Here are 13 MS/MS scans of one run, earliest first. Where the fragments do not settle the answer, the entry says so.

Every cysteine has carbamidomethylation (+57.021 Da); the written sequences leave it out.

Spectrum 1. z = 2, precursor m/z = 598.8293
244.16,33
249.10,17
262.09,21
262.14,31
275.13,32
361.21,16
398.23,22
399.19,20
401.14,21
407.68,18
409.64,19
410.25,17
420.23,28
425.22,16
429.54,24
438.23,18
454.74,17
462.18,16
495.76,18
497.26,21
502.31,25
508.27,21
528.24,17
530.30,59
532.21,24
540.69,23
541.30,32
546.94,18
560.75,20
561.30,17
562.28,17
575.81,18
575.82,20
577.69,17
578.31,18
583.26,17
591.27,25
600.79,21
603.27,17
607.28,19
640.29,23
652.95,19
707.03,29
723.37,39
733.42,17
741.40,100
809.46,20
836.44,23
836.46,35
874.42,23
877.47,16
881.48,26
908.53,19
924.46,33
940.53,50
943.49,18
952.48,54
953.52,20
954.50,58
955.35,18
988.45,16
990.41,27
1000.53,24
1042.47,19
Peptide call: PRPSPSTLVDK
Reliability: 0.50
Observed mass: 1195.644 Da
Assignments:
741.40	y7-H2O
723.37	b7
836.46	b8
541.30	y10-H2O 2+
262.14	y2
420.23	b4-H2O
943.49	y9
361.21	y3

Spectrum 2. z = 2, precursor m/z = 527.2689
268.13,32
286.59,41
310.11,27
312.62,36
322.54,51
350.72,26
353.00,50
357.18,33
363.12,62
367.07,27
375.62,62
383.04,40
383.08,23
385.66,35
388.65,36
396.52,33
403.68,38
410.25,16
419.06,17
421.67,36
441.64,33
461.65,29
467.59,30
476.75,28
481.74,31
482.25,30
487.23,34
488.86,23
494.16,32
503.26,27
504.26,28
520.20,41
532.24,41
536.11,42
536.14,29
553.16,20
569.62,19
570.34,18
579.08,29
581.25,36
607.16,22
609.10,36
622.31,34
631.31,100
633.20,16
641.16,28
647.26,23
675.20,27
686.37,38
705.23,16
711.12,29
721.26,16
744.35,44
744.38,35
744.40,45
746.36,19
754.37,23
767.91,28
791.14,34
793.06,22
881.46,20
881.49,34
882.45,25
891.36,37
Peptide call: TAHLQDVNR
Reliability: 0.80
Observed mass: 1052.523 Da
Assignments:
631.31	y5
744.40	y6
476.75	y8 2+
503.26	y4
881.46	y7

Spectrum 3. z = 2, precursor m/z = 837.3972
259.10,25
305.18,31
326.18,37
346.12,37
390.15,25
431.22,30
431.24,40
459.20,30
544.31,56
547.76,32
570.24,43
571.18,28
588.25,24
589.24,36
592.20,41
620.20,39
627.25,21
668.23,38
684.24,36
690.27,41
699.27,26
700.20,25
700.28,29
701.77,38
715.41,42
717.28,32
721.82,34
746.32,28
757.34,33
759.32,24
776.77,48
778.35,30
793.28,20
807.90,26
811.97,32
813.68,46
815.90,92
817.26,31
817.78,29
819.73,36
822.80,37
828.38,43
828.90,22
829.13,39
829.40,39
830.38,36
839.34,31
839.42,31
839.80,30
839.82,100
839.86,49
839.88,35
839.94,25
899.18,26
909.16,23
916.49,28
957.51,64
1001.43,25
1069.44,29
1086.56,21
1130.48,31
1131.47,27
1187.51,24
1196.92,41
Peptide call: LTEDEEGNAK[+43.0058]LQQR
Reliability: 0.40
Observed mass: 1672.780 Da
Assignments:
957.51	y8
544.31	y4
828.38	prec-H2O 2+
570.24	b5-H2O
715.41	y5
431.24	y3
829.40	prec-NH3 2+ M+1
721.82	y12-NH3 2+
717.28	b6
1130.48	b10
459.20	b4
699.27	b6-H2O
588.25	b5
828.90	prec-NH3 2+
1086.56	y9

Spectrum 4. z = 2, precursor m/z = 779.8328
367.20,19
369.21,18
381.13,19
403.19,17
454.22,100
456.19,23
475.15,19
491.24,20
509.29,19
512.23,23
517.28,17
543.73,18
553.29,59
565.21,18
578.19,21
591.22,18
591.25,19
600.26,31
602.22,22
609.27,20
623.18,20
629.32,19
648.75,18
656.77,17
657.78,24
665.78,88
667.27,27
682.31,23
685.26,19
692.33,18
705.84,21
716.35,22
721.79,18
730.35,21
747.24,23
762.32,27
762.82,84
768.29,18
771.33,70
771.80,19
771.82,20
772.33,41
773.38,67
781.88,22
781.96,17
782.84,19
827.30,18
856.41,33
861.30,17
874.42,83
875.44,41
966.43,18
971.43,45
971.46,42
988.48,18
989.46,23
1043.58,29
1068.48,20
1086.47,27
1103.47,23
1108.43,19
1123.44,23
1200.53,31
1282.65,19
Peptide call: EVMND[-18.0106]NTGYVSGYK
Reliability: 0.35
Other possibilities: E[-18.0106]VMNDNTGYVSGYK (confidence 0.35)
The site of the modification is ambiguous.
Observed mass: 1557.651 Da
Assignments (top candidate):
454.22	y4
665.78	y12 2+
874.42	y8
771.33	prec-NH3 2+
773.38	y7
553.29	y5
971.46	y9-NH3
856.41	y8-H2O
600.26	y11 2+
456.19	b4-H2O
716.35	y6
367.20	y3
685.26	b6
591.25	y11-H2O 2+
768.29	b7-H2O
988.48	y9
656.77	y12-H2O 2+

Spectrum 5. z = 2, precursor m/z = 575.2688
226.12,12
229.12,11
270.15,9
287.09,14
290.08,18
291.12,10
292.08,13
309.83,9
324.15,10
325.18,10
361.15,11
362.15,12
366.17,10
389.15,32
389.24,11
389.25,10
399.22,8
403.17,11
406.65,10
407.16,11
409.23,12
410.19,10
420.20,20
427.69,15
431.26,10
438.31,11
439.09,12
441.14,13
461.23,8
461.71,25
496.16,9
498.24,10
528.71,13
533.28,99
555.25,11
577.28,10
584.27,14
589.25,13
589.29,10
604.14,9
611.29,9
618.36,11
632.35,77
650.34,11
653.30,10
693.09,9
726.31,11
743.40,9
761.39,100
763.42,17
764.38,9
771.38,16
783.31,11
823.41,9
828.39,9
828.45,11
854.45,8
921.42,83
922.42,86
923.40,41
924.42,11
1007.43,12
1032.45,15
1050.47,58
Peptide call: VECEVINMR
Reliability: 0.99
Modified residues: only the fixed ones
Calculated mass: 1148.5318 Da
Precursor mass error: -7.6 ppm
Bond coverage: 6 of 8
Observed mass: 1148.523 Da
Peptide ends: one end was not made by the enzyme
Assignments:
761.39	y6
533.28	y4
922.42	y7 M+1
921.42	y7
632.35	y5
1050.47	y8
389.15	b3
420.20	y3
290.08	int. EC
1032.45	y8-H2O
403.17	y3-NH3
361.15	a3
229.12	b2
461.23	y7 2+

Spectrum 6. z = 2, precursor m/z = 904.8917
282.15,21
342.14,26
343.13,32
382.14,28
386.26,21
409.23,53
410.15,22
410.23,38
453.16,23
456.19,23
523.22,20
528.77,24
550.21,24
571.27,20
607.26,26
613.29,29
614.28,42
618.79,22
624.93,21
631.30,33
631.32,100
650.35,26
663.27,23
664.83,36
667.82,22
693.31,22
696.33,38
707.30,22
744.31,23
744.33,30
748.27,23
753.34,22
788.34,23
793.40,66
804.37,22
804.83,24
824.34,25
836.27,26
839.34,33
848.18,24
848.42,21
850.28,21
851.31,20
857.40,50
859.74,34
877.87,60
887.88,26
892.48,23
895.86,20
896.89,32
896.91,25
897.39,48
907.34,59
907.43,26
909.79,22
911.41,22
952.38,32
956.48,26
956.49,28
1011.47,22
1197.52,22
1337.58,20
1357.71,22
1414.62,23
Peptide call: SSEN[+0.9840]GVDYVIMGM[+15.9949]PHR
Reliability: 0.35
Other possibilities: SSEN[+0.9840]GVDYVIM[+15.9949]GMPHR (confidence 0.05)
The site of the modification is ambiguous.
Observed mass: 1807.769 Da
Assignments (top candidate):
409.23	y3
857.40	y7
952.38	b9
744.33	y6
613.29	y5
956.48	y8
892.48	y8-CH4SO
753.34	y13 2+

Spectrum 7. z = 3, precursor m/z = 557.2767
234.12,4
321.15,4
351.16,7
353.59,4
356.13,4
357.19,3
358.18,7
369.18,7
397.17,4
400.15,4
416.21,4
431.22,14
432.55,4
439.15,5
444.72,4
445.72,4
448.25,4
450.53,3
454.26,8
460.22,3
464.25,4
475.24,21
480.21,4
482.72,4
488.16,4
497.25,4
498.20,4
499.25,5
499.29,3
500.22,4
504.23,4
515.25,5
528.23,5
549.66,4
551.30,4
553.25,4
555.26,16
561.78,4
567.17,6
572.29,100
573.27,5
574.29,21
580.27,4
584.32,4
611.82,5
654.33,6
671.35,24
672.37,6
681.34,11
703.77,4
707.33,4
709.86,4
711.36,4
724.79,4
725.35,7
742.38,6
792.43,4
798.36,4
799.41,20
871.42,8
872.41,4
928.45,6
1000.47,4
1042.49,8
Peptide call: FNLT[-18.0106]GLNEQVPHYR
Reliability: 0.75
Observed mass: 1668.808 Da
Assignments:
572.29	y4
671.35	y5
475.24	y3
799.41	y6
555.26	y4-NH3
871.42	b8
1042.49	y8
358.18	b3-NH3
725.35	b7-NH3
654.33	y5-NH3
928.45	y7
742.38	b7
515.25	b5
234.12	a2
497.25	b5-H2O
321.15	y2-NH3
357.19	b3-H2O

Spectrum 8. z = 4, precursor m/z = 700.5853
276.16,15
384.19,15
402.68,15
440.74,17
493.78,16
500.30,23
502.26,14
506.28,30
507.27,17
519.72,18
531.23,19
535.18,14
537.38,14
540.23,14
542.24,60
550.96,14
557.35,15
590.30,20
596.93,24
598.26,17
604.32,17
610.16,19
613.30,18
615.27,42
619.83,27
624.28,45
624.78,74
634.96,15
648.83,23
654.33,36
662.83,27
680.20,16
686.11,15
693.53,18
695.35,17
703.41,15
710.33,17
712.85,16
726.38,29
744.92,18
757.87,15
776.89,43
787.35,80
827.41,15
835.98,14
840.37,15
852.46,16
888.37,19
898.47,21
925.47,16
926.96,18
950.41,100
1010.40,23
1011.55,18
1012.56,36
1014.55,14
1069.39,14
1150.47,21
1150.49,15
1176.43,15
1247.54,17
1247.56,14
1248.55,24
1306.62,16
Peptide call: YKPSHLATLPESLDPAEYDT[-18.0106]SPETR
Reliability: 0.15
Other possibilities: YKPSHLATLPESLDPAEYDTS[-18.0106]PETR (confidence 0.10); YKPSHLATLPESLDPAEYD[-18.0106]TSPETR (confidence 0.10)
The site of the modification is ambiguous.
Observed mass: 2798.312 Da
Assignments (top candidate):
950.41	y8
787.35	y7
542.24	int. PESLD
624.28	y11 2+
776.89	b14 2+
615.27	y11-H2O 2+
654.33	y6-H2O
506.28	b9 2+
726.38	b6
662.83	b12 2+
898.47	b8
531.23	y9-H2O 2+
613.30	b5
1011.55	b9
440.74	b8-H2O 2+
925.47	b17 2+
276.16	y2
1150.49	y10
1247.56	y11
502.26	y4
540.23	y9 2+

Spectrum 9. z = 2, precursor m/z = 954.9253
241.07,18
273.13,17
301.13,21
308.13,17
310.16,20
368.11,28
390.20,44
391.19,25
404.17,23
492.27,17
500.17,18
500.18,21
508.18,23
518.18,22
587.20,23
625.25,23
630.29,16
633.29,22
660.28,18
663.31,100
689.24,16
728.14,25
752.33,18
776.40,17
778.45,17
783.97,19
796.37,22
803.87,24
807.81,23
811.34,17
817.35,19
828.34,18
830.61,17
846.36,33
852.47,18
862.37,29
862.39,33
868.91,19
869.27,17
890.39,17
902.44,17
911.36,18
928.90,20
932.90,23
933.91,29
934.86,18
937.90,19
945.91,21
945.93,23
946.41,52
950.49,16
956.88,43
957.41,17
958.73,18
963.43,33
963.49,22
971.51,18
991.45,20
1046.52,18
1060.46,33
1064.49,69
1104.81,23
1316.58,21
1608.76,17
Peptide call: unassigned
Observed mass: 1907.836 Da

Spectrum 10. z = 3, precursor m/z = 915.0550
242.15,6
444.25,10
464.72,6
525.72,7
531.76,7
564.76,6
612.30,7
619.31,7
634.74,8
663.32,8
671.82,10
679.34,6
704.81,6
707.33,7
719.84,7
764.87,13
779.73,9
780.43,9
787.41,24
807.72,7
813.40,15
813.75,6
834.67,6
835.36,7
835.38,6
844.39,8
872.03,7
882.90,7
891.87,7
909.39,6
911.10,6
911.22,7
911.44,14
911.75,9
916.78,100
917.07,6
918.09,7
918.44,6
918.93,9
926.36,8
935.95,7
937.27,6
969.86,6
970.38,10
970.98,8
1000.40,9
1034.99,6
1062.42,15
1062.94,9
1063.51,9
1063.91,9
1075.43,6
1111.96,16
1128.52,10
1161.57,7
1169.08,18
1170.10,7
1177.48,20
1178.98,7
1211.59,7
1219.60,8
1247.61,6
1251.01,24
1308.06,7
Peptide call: no reliable match
Observed mass: 2742.143 Da

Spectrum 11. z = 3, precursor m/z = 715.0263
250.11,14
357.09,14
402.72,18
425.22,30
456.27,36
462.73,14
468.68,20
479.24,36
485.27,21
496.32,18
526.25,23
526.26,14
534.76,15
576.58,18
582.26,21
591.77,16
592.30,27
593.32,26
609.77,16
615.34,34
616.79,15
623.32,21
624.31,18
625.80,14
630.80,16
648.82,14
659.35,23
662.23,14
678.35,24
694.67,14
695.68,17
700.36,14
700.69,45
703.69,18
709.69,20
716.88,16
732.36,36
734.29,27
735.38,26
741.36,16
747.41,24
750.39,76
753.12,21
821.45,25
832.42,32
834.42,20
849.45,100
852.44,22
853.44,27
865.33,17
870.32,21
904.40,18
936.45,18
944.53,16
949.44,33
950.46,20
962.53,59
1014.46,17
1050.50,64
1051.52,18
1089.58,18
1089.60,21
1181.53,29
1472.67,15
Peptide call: unknown
Observed mass: 2142.057 Da

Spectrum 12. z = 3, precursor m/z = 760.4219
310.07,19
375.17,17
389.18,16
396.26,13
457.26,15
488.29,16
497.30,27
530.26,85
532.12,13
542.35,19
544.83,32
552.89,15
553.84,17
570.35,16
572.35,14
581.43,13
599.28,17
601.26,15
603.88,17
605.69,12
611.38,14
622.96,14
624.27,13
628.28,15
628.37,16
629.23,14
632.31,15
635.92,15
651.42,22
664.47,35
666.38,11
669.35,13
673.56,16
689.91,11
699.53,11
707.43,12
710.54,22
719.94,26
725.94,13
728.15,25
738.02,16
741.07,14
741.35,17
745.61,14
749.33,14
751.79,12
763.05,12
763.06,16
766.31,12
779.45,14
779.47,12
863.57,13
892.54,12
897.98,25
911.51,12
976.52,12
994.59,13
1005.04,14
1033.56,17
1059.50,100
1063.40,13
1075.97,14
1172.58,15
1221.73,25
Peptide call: LTIELPKPTIIPEIQCDLGK selected as M+1
Reliability: 0.55
Observed mass: 2278.244 Da (M+1 peak)
Assignments:
1059.50	y9
530.26	y9 2+
544.83	b10-H2O 2+
497.30	b9 2+
542.35	a5
553.84	b10 2+
570.35	b5
488.29	b9-H2O 2+
1172.58	y10
457.26	b4
892.54	b8
911.51	y16 2+

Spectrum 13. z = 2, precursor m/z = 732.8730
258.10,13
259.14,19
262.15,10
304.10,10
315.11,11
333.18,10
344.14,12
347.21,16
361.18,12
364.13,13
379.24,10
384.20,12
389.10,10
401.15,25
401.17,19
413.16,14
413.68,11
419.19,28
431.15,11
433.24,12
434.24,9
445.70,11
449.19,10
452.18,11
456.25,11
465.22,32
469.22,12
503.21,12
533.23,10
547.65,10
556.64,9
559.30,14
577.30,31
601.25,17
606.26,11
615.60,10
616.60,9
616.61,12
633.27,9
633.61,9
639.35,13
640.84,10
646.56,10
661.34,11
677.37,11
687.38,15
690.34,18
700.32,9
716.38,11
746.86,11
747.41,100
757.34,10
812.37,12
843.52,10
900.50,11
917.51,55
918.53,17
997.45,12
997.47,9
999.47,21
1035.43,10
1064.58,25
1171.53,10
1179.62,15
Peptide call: GVEDFGLGLLMASR
Reliability: 0.90
Modified residues: none
Calculated mass: 1463.7442 Da
Precursor mass error: -8.7 ppm
Bond coverage: 6 of 13
Observed mass: 1463.731 Da
Peptide ends: one end was not made by the enzyme
Assignments:
747.41	y7
917.51	y9
577.30	y5
1064.58	y10
401.17	b4
1179.62	y11
559.30	y5-H2O
344.14	int. VED
900.50	y9-NH3
757.34	b8-H2O
262.15	y2
700.32	b7-H2O

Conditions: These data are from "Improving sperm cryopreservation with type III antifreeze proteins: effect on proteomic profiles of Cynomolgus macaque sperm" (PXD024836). The study asks how antifreeze protein III (AFP III) protects cynomolgus macaque sperm during cryopreservation. Sperm proteomes of three groups were compared: fresh sperm, sperm frozen-thawed without AFP III, and sperm frozen-thawed with 0.1 µg/ml AFP III. Washed sperm were sonicated in lysis buffer, and protein was quantified by BCA and digested with trypsin. Peptides were separated on a 25 cm C18 column with a nanoElute UHPLC and analysed label-free on a timsTOF Pro in PASEF mode. Conditions of this sample: organism: Macaca fascicularis; material: sperm. The digest was prepared with trypsin. The mass spectrometer used for acquisition was timsTOF Pro.